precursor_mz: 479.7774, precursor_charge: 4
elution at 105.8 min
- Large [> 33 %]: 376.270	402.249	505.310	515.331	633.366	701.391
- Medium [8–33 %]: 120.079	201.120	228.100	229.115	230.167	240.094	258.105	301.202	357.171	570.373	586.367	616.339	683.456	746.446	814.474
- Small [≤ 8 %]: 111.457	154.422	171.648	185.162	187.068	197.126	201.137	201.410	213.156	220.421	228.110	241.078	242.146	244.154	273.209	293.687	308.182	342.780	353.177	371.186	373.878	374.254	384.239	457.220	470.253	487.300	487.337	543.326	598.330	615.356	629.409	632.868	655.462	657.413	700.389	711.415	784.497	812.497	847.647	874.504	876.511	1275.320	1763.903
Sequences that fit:
- (tmt)-ATLADIVEQLQEK(tmt) (99%)
Modified residues: a TMT 6/10/11-plex tag on the N-terminus and a TMT 6/10/11-plex tag on K13
Elemental formula: C79[13C]8H148N18[15N]2O27
Monoisotopic mass: 1915.1032 Da
Explained intensity: 80%
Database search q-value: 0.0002
Source protein: Spectrin beta chain (Sptbn4, Q8VIE5)
Measured neutral mass: 1915.080 Da
Residues whose order the peaks leave open: V7-E8
Annotation: 701.391 -> b5, 402.249 -> b2, 505.310 -> y2, 515.331 -> b3, 376.270 -> y1, 633.366 -> y3, 814.474 -> b6, 586.367 -> b4, 616.339 -> y3-NH3, 201.120 -> int. DI-CO, 746.446 -> y4, 229.115 -> int. DI, 230.167 -> cleaved tag, 258.105 -> int. EQ, 301.202 -> b1, 357.171 -> int. VEQ, 240.094 -> int. EQ-H2O, 353.177 -> int. EQL-H2O, 487.300 -> y2-H2O, 374.254 -> a2, 874.504 -> y5, 242.146 -> int. QL, 384.239 -> b2-H2O, 308.182 -> y3-H2O^2, 487.337 -> a3, 470.253 -> int. IVEQ, 615.356 -> y3-H2O, 244.154 -> y2-H2O^2, 185.162 -> int. IV-CO, 273.209 -> a1, 457.220 -> int. DIVE, 213.156 -> int. IV, 187.068 -> int. AD, 371.186 -> int. EQL

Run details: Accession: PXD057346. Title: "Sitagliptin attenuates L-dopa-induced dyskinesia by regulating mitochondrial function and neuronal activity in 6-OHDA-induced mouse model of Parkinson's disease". The sample was sourced from Mus musculus. Protein cleavage by trypsin. The measurements used Orbitrap Exploris 240 as the mass spectrometer and HCD for fragmentation.